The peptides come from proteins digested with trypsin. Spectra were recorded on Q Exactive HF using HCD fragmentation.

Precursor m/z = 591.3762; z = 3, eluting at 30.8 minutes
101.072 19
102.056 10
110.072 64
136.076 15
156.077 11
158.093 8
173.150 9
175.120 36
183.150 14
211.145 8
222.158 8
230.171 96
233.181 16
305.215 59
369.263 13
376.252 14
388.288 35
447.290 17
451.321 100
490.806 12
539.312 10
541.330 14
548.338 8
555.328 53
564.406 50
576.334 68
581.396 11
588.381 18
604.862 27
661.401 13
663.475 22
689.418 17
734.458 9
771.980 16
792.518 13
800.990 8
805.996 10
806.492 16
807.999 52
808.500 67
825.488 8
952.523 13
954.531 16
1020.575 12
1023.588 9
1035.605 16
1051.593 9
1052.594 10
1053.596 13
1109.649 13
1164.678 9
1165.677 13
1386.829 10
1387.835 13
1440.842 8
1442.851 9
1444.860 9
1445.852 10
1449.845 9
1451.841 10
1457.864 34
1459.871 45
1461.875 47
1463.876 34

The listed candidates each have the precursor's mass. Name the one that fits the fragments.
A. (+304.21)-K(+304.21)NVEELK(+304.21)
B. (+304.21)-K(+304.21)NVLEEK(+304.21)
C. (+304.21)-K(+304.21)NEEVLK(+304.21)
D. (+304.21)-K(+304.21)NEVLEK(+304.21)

Choose C, (+304.21)-K(+304.21)NEEVLK(+304.21). b and y ions that find a matching peak: 6 for A, 4 for B, 11 for C and 6 for D.

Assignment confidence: 0.99
Labelled peaks: 451.321 y1, 564.406 y2, 663.475 y3, 792.518 y4, 1035.605 y6, 369.263 b1^2, 490.806 b3^2, 1109.649 b4, 555.328 b4^2, 604.862 b5^2, 661.401 b6^2, 102.056 imm. E, 305.215 intact tag